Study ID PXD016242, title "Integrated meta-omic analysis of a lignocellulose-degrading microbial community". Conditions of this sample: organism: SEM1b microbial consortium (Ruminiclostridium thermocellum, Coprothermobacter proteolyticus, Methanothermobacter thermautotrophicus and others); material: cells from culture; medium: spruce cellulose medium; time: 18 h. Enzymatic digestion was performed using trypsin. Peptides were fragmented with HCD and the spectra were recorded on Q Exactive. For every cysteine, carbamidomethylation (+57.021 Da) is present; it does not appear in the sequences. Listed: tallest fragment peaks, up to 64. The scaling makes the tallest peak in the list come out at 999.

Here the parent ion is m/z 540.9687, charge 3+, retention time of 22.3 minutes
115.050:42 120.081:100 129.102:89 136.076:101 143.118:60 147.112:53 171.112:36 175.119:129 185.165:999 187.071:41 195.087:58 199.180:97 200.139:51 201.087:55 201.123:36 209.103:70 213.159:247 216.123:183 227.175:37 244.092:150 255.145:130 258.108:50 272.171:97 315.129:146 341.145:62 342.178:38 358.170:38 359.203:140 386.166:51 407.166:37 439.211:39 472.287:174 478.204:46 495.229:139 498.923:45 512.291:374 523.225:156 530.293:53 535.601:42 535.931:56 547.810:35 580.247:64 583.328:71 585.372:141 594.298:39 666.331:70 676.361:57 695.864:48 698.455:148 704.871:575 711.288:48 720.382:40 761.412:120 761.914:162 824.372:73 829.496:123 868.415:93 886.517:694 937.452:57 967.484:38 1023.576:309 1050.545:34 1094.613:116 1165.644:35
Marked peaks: y1 = 175.119, y2 = 272.171, y3 = 359.203, y4 = 472.287, y5 = 585.372, y6 = 698.455, y7 = 829.496, y8 = 886.517, y9 = 1023.576, y9²⁺ = 512.291, y10 = 1094.613, y10²⁺ = 547.810, y11 = 1165.644, y11²⁺ = 583.328, y13²⁺ = 676.361, y14²⁺ = 704.871, y15²⁺ = 761.412, b2 = 213.159, y2-NH3 = 255.145, y3-NH3 = 342.178, y14-H2O²⁺ = 695.864, a2 = 185.165, int(GG) = 115.050, int(LG-CO) = 143.118, int(LG) = 171.112, int(GE) = 187.071, int(HG) = 195.087, int(LI-CO) = 199.180, int(EA) = 201.087, int(LS) = 201.123, int(AH) = 209.103, int(LI) = 227.175, int(GGE) = 244.092, int(GEA) = 258.108, int(GGEA) = 315.129, int(HGML) = 439.211, y15²⁺+i = 761.914
Call: VLGGEAAHGMLILSPR [high]
Mods: none | Formula: C71H121N21O20S | Calculated monoisotopic mass: 1619.8817 Da | Share of listed intensity explained: 76% | Bond coverage: 14 of 15 | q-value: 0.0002 | Observed mass: 1619.884 Da | Order not shown by the fragments: G4-E5